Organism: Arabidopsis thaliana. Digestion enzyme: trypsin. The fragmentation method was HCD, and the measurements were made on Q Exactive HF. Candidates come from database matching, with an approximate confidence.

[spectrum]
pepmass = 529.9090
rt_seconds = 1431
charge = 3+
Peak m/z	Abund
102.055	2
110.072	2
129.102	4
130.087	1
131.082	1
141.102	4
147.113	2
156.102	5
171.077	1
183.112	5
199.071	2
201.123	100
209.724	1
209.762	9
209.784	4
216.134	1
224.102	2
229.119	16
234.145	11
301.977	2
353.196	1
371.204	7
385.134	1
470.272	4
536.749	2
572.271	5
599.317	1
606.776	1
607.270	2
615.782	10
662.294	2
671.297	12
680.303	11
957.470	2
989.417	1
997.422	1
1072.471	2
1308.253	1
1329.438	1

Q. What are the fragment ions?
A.
Imm-E	102.055
Imm-H	110.072
y_1-H2O	129.102
y_1-NH3	130.087
y_1	147.113
a_2	201.123
y_2-H2O	216.134
b_2	229.119
y_2	234.145
y_3-H2O	353.196
y_3	371.204
y_4	470.272
y_9^2	536.749
y_10^2	572.271
y_5	599.317
y_11-H2O^2	606.776
y_11-NH3^2	607.270
y_11^2	615.782
y_12-H2O^2	671.297
y_12^2	680.303
y_8	957.470
b_9	989.417

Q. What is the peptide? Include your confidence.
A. DIESADDDKEVHSK (confidence 99%)

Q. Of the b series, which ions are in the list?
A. b2 and b9.

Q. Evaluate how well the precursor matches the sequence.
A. The m/z calculates to 529.9093, so the error is -0.5 ppm.

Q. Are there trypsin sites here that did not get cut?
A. The enzyme failed to cut after K9, giving a count of 1.

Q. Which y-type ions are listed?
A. y1, y2, y3, y4, y5, y8, y9, y10, y11 and y12.